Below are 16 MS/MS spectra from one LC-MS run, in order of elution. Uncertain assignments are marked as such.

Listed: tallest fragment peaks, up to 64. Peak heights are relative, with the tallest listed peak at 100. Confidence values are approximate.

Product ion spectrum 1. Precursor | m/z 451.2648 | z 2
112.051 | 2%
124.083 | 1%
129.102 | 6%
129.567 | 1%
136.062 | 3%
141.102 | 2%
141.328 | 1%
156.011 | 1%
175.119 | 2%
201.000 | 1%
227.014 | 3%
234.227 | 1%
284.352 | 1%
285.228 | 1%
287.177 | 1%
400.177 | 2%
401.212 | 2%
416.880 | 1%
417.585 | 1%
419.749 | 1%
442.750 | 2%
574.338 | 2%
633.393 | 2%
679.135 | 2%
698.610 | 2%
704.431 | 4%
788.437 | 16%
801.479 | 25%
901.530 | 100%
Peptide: unassigned

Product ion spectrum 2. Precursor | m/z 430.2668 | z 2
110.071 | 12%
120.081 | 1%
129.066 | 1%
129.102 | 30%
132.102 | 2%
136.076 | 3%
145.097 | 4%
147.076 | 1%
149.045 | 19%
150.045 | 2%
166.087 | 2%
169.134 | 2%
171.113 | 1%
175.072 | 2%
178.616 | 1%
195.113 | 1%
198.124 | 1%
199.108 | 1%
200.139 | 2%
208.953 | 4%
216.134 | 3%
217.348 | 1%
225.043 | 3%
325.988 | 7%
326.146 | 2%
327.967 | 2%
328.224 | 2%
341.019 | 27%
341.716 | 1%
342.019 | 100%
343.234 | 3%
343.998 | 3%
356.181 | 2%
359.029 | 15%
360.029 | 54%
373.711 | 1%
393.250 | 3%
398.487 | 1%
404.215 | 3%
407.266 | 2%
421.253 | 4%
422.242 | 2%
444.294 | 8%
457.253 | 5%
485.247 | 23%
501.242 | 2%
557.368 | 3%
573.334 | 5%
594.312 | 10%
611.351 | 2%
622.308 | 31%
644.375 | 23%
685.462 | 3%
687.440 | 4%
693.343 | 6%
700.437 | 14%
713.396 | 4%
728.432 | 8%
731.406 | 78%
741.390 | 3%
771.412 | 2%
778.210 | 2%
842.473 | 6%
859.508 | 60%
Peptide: SSKTKPVL (tentative, 55%)
Fragment annotation:
- 132.102: y1
- 147.076: a2
- 175.072: b2
- 328.224: y3
- 343.234: y6++
- 404.215: b4
- 557.368: y5
- 611.351: b6-H2O
- 685.462: y6
- 700.437: a7
- 728.432: b7

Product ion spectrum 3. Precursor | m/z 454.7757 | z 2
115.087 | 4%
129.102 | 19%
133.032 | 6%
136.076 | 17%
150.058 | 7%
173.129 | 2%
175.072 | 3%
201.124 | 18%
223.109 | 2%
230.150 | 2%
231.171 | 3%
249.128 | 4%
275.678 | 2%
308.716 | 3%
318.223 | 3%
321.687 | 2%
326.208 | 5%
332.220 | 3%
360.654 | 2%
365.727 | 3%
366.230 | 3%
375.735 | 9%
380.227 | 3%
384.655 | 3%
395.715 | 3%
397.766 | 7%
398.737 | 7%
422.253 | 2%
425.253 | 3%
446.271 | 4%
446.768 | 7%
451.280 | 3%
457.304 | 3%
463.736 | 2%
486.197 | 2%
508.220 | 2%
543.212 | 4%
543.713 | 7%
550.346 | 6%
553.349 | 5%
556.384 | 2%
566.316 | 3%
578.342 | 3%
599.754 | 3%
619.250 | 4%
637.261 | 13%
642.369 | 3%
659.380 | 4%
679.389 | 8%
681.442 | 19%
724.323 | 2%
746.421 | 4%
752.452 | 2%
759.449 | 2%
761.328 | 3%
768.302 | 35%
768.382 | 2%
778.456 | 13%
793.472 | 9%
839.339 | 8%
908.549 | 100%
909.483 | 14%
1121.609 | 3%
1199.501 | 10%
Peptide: unassigned
Several fragments fit a peptide of similar m/z: AAMERDSM [z=2] - y1 150.058, y4 508.220, y5 637.261, b7 761.328, y6 768.302, y7 839.339

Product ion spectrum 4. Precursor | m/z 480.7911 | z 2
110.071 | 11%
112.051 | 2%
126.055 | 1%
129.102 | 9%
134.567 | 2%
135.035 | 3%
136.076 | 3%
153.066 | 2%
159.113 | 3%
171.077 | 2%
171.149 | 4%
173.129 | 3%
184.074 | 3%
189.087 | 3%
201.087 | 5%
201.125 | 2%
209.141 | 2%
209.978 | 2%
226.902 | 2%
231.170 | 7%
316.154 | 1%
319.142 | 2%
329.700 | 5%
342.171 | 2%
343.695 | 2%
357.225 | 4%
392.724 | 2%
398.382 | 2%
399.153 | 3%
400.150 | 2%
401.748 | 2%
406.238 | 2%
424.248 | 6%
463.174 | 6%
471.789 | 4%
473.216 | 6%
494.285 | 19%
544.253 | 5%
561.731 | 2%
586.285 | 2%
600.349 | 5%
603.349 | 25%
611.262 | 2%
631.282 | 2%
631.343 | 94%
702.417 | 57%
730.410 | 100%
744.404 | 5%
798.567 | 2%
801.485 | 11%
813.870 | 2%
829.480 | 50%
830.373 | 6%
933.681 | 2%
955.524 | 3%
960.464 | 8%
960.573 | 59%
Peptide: TVRHHVVL (good, 95%)
Modified residues: none; Precursor mass error: +1.2 ppm; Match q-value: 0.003
Fragment annotation:
- 110.071: H immonium
- 173.129: a2
- 201.125: b2
- 231.170: y2
- 357.225: b3
- 406.238: b7-H2O++
- 471.789: parent-H2O++
- 494.285: b4
- 603.349: a5
- 631.343: b5
- 702.417: a6
- 730.410: b6
- 801.485: a7
- 829.480: b7
- 960.573: parent

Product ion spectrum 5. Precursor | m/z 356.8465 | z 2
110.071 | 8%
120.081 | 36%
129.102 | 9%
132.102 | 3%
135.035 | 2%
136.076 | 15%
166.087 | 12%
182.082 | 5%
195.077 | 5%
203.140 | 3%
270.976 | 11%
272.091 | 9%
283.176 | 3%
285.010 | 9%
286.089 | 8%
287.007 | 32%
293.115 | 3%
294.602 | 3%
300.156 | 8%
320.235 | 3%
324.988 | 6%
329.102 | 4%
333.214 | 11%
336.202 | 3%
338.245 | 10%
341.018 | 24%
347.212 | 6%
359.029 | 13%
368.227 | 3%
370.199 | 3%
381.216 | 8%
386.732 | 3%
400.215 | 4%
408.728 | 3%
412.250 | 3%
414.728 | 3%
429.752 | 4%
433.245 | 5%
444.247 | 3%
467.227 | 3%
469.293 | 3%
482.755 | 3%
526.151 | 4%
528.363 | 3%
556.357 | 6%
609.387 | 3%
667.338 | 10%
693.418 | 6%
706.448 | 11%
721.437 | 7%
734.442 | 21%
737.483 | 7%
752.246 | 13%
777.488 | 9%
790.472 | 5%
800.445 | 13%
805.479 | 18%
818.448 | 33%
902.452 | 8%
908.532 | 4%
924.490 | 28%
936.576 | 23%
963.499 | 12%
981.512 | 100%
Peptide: unassigned

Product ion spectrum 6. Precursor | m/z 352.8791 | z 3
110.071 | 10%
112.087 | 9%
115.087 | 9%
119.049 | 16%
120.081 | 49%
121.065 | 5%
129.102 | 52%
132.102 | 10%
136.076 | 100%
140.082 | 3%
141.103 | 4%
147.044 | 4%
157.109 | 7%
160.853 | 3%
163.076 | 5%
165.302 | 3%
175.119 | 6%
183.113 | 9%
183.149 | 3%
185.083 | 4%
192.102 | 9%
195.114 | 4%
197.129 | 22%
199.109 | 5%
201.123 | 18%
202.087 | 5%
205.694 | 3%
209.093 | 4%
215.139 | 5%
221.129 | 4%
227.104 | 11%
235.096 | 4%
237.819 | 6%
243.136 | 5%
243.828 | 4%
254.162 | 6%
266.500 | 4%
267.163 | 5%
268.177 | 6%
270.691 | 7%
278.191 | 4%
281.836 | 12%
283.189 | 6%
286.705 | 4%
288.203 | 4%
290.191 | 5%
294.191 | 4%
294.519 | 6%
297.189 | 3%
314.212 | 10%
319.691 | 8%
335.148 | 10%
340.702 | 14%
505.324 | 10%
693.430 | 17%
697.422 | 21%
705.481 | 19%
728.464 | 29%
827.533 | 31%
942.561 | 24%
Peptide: unknown

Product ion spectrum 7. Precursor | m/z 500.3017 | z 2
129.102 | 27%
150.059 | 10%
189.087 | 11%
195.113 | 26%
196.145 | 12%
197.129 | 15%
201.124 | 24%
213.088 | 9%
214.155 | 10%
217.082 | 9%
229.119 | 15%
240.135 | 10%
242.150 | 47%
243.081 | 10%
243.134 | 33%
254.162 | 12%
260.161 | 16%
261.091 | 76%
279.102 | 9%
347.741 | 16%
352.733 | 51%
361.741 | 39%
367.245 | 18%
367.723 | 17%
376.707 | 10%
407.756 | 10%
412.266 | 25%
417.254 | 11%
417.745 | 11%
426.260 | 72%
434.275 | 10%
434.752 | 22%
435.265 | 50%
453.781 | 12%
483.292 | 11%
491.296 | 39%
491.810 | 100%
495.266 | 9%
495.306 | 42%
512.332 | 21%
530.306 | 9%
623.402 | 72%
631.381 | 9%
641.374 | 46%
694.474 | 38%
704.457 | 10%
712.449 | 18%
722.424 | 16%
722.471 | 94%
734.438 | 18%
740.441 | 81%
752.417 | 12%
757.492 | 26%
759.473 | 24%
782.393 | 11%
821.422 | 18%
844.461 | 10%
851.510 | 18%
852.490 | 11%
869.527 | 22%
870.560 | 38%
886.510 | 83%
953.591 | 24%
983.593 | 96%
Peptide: EVRQKVQL (good, 90%)
Modified residues: none; Precursor mass error: +1.6 ppm; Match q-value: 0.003
Fragment annotation:
- 201.124: a2
- 229.119: b2
- 242.150: y2-H2O
- 243.134: y2-NH3
- 260.161: y2
- 434.752: b7++
- 491.296: parent-H2O++
- 495.266: b4-H2O
- 641.374: b5
- 712.449: a6
- 740.441: b6
- 870.560: y7
Probably co-isolated: RPIQKVEM [z=2] - y1 150.059, b2 254.162, y2 279.102, b3 367.245, b4 495.306, b5 623.402, b6 722.471, y7 844.461, b7 851.510

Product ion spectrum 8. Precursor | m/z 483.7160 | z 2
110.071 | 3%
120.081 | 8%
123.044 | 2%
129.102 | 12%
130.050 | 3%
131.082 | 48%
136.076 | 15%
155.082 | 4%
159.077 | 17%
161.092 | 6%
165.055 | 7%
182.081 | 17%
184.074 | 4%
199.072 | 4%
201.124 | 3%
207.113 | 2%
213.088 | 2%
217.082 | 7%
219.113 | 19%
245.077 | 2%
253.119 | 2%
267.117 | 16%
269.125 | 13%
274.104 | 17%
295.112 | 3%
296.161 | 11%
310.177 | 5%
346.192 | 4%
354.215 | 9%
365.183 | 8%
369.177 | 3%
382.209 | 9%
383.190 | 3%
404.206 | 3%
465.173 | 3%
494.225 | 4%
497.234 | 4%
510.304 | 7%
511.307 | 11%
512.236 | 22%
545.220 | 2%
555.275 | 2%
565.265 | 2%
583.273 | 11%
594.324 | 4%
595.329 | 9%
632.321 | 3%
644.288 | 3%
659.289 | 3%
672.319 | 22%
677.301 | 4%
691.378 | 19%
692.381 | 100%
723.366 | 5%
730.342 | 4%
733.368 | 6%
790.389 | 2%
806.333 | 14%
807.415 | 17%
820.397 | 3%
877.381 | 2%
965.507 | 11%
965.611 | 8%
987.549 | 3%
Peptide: unidentified

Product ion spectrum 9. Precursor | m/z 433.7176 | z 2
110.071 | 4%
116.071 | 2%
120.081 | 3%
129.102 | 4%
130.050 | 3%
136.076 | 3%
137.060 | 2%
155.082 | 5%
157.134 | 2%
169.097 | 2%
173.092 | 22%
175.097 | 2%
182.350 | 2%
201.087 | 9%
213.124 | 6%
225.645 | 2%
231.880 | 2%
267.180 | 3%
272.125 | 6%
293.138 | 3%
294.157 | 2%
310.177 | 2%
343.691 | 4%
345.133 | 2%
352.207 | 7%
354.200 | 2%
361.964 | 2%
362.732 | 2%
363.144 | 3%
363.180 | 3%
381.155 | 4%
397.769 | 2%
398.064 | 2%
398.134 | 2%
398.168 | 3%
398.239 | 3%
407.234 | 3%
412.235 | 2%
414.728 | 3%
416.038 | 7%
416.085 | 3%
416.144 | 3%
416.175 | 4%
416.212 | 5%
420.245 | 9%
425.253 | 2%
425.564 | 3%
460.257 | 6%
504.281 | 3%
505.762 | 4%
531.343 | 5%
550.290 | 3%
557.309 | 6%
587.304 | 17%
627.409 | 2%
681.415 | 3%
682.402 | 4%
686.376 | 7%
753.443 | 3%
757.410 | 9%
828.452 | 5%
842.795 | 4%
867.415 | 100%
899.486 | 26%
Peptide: unassigned

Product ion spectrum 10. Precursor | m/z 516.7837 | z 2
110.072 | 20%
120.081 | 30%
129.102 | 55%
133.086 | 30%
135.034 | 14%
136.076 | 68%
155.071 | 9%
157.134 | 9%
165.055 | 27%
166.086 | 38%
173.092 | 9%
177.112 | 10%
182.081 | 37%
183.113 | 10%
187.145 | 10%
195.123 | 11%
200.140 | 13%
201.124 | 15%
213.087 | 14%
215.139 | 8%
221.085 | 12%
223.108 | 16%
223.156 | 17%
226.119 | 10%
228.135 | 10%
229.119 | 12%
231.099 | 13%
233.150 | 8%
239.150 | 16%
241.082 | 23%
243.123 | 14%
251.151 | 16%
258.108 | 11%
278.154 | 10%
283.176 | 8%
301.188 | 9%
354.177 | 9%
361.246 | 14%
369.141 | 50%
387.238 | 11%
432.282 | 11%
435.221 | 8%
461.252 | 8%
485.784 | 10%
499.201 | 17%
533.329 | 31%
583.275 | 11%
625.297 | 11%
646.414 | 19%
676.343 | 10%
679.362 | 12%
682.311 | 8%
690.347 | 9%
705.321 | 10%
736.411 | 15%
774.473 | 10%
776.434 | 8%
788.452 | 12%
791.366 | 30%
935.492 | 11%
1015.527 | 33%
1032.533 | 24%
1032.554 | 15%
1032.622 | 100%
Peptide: EEQLTAKTL (firm, 99%)
Modified residues: none; Precursor mass error: +2.9 ppm; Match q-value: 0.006
Fragment annotation:
- 215.139: y2-H2O
- 231.099: a2
- 233.150: y2
- 241.082: b2-H2O
- 361.246: y3
- 369.141: b3-H2O
- 432.282: y4
- 533.329: y5
- 583.275: b5-H2O
- 646.414: y6
- 774.473: y7
- 1032.554: parent

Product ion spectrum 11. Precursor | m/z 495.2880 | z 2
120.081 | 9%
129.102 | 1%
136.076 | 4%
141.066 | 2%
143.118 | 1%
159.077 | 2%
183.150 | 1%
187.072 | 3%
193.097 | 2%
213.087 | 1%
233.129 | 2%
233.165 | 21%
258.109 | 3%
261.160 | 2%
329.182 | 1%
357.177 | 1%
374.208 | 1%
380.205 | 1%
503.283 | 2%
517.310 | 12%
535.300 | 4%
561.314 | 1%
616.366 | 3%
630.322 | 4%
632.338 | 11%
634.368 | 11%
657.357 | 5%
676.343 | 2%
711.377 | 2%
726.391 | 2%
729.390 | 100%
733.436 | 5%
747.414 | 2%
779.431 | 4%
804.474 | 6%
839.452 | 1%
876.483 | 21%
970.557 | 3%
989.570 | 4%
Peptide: LPYIKQEV (good, 90%)
Modified residues: none; Precursor mass error: +2.1 ppm
Fragment annotation:
- 136.076: Y immonium
- 183.150: a2
- 357.177: y3-H2O
- 374.208: b3
- 503.283: y4
- 616.366: y5
- 779.431: y6
- 876.483: y7
- 989.570: parent
Probably co-isolated: GEAVVNRVF [z=2] - b2 187.072, b3 258.109, y4 535.300, y5 634.368, b7 726.391, y6 733.436, y7 804.474

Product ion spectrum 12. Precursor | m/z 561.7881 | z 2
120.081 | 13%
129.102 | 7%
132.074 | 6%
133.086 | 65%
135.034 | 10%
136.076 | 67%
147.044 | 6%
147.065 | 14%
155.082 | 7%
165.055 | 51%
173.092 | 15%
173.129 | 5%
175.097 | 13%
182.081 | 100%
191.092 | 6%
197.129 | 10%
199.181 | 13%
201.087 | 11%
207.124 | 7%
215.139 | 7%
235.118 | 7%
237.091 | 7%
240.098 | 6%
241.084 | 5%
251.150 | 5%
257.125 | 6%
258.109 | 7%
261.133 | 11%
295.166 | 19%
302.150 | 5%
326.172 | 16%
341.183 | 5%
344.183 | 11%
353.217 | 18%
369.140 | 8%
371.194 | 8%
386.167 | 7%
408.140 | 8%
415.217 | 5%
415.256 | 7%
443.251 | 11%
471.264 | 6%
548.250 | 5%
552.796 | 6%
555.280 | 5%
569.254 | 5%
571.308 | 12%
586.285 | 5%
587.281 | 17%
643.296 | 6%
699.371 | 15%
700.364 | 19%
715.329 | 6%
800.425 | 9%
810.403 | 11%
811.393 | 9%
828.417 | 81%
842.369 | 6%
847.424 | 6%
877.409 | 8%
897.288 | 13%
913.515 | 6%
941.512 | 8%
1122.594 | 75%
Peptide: QEISQELLY (firm, 98%)
Modified residues: none; Precursor mass error: +1.1 ppm; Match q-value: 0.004
Fragment annotation:
- 136.076: Y immonium
- 182.081: y1
- 240.098: b2-H2O
- 241.084: b2-NH3
- 258.109: b2
- 295.166: y2
- 371.194: b3
- 569.254: b5-NH3
- 586.285: b5
- 715.329: b6
- 810.403: b7-H2O
- 811.393: b7-NH3
- 828.417: b7

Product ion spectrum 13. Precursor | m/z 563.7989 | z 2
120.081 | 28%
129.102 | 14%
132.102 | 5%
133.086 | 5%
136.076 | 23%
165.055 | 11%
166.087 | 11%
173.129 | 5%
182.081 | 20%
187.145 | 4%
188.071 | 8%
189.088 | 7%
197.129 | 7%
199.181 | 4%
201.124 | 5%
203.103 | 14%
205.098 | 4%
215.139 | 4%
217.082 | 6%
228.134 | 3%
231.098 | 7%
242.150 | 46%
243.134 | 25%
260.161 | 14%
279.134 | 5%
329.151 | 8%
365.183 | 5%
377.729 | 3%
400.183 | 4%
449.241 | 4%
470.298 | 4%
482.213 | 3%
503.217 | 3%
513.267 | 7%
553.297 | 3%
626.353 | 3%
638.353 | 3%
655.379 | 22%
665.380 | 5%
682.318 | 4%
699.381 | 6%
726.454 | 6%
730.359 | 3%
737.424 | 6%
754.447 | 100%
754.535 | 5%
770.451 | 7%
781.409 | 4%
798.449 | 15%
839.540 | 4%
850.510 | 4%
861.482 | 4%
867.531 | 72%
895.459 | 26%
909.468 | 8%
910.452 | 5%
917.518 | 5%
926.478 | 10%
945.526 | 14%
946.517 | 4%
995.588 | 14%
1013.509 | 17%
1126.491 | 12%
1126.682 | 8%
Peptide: ISNLRDVFY (good, 85%)
Modified residues: none; Precursor mass error: +1.2 ppm; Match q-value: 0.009
Fragment annotation:
- 120.081: F immonium
- 136.076: Y immonium
- 173.129: a2
- 182.081: y1
- 201.124: b2
- 329.151: y2
- 682.318: y5-NH3
- 699.381: b6
- 770.451: a7
- 798.449: b7
- 917.518: a8
- 926.478: y7
- 945.526: b8
- 1013.509: y8

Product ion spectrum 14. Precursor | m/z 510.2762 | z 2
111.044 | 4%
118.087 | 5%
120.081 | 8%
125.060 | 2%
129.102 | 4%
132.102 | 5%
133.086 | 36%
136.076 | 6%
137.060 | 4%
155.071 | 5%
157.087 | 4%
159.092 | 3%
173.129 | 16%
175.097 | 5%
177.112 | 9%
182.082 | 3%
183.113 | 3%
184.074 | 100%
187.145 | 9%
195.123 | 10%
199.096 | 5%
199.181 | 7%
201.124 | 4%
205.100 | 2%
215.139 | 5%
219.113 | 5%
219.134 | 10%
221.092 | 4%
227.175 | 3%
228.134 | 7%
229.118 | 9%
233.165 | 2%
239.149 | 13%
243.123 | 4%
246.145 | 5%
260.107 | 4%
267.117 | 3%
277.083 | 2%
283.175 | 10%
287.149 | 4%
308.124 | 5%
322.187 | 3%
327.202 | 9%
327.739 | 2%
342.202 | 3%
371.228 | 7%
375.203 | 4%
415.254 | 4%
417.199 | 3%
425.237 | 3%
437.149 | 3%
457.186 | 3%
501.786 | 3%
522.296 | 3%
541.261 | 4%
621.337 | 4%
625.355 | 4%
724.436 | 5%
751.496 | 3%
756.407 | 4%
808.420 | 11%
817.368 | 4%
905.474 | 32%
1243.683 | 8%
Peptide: no confident match

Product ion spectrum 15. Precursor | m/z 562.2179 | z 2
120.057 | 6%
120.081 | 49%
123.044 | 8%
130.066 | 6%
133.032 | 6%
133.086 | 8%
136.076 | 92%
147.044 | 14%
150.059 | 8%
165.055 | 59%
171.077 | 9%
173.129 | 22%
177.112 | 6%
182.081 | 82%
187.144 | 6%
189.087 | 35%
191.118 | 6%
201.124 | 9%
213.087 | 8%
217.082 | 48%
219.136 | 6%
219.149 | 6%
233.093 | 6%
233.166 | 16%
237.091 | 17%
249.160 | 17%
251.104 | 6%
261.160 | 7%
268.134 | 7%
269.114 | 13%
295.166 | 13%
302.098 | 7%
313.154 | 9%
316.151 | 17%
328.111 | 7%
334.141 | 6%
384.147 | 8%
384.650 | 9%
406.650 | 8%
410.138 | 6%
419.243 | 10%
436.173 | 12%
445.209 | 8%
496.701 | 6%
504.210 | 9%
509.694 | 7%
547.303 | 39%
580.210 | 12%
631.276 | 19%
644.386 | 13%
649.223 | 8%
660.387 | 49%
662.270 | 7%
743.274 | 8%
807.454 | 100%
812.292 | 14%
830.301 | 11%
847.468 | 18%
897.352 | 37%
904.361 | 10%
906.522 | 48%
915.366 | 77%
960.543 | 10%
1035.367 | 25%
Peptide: unknown
Several fragments fit a peptide of similar m/z: SEVFLQRLM [z=2] - y1 150.059, b2 217.082, b3 316.151, y3 419.243, y4 547.303, y5 660.387, y6 807.454, y7 906.522

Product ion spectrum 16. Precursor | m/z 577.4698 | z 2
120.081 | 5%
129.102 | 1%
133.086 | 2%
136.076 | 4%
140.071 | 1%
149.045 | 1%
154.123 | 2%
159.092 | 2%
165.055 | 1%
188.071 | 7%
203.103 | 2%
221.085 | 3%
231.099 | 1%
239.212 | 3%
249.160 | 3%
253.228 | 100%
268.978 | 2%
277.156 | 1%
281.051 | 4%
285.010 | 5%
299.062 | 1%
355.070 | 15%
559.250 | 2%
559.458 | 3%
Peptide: no confident match

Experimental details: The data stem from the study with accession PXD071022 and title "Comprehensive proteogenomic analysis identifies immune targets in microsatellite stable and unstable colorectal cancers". Taxon: Homo sapiens. The workflow contained no protease digestion step. Data were collected on Orbitrap Ascend.